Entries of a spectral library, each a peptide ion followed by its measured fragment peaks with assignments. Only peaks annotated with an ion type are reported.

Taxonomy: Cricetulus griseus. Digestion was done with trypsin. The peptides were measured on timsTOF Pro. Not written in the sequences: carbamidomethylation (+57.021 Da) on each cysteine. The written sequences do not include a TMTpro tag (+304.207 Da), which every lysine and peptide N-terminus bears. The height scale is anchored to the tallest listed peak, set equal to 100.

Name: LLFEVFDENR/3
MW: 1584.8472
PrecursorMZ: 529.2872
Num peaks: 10
120.08 100 Imm-F
175.12 9 y1+
263.10 5 FD internal
418.20 4 y3+
418.30 24 b1+
531.38 21 b2+
533.23 6 y4+
678.45 6 b3+
680.30 14 y5+
779.36 6 y6+
Match probability: 0.99